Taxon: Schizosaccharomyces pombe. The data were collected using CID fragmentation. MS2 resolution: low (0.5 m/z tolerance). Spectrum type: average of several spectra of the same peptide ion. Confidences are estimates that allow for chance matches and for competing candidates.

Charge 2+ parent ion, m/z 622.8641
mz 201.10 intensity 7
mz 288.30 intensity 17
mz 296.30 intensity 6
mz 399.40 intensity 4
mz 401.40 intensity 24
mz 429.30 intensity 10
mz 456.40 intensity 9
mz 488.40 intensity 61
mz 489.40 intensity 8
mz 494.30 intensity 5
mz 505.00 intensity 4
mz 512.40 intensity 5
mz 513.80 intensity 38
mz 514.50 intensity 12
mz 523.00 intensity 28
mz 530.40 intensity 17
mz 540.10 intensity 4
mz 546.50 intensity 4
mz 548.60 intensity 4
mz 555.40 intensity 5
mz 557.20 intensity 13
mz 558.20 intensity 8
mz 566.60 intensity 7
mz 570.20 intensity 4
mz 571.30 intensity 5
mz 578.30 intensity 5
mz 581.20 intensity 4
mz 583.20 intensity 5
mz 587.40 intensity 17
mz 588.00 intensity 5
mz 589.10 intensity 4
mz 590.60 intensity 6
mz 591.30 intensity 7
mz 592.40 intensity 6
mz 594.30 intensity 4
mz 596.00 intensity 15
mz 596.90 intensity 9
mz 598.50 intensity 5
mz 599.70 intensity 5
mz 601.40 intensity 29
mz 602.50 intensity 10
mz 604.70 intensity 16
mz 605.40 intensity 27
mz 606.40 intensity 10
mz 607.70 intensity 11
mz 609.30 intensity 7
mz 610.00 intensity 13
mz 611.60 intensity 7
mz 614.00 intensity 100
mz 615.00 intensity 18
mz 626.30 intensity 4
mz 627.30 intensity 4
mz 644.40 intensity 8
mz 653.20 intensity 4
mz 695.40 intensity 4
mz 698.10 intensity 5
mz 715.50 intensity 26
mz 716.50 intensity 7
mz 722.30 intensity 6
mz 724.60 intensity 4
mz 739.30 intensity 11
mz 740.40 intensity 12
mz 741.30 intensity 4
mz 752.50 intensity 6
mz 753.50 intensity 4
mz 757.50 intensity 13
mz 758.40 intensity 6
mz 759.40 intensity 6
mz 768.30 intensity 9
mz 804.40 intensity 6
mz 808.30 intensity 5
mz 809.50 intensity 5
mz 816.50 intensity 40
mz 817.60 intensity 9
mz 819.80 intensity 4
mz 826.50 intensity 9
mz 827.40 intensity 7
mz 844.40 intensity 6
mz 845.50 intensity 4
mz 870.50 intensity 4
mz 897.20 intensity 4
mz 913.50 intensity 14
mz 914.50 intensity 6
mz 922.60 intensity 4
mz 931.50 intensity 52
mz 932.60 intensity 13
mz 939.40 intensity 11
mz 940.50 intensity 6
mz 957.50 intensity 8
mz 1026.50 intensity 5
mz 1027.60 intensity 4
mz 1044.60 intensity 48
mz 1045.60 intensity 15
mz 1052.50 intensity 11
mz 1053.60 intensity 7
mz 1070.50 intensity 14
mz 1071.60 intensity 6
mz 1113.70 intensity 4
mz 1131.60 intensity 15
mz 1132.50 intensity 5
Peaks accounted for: y2 +IR (288.30); y3 +L (401.40); y4 +S (488.40); y5 +L (601.40); y6 +N (715.50); y7 +T (816.50); y8 +D (931.50); y9 +L (1044.60); y9++ (523.00); y10 +S (1131.60); b2 +IS (201.10); b4 +LD (429.30); b5 +T (530.40); b6 +N (644.40); b7 +L (757.50); b8 +S (844.40); b9 +L (957.50); b10 +I (1070.50); y8-H2O (913.50); y9-H2O++ (513.80); y10-H2O (1113.70); b3-H2O (296.30); b5-H2O (512.40); b6-H2O (626.30); b6-NH3 (627.30); b7-H2O (739.30); b7-NH3 (740.40); b8-H2O (826.50); b9-H2O (939.40); b10-H2O (1052.50); parent-H2O++ (614.00); y4 iso1 (489.40); y5 iso1 (602.50); y6 iso1 (716.50); b7-NH3 iso1 (741.30); b7 iso1 (758.40); y7 iso1 (817.60); b8 iso1 (845.50); y8 iso1 (932.60); y9 iso1 (1045.60); b10 iso1 (1071.60); y10 iso1 (1132.50)
Top candidate: ISLDTNLSLIR, almost certain
PTMs: none
Molecular formula: C54H97N15O18
Intensity explained: 65%
Cleavages seen: 10 of 10
Protein match: Vacuolar transporter chaperone complex subunit 4 (vtc4, P78810)
Organism: Schizosaccharomyces pombe